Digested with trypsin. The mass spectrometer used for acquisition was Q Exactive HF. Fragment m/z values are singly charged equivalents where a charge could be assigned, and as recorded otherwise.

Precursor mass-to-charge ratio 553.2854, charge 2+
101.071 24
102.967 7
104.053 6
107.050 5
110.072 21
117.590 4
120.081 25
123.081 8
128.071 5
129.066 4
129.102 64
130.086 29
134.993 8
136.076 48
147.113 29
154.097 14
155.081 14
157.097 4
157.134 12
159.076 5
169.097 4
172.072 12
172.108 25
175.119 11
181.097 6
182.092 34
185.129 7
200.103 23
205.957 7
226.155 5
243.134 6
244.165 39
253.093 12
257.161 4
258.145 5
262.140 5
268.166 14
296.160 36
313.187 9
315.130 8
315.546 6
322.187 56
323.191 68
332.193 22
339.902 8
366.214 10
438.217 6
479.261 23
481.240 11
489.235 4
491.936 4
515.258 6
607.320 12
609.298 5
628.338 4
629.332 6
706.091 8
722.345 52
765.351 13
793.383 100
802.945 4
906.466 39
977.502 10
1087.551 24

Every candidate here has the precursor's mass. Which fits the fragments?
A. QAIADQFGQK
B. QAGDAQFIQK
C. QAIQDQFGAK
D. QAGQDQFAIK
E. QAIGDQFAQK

Which one? A, QAIADQFGQK.

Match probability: 99%
Annotated peaks: 793.383 [y7], 129.102 [y1-H2O], 722.345 [y6], 906.466 [y8], 296.160 [b3-NH3], 182.092 [b2-H2O], 130.086 [y1-NH3], 147.113 [y1], 172.108 [a2], 120.081 [immonium F], 101.071 [a1], 200.103 [b2], 479.261 [y4], 332.193 [y3], 607.320 [y5], 157.134 [int. AI-CO], 481.240 [b5-H2O], 366.214 [b4-H2O], 977.502 [y9], 313.187 [b3], 315.130 [int. ADQ], 185.129 [int. AI], 258.145 [y2-NH3], 609.298 [b6-H2O], 257.161 [y2-H2O]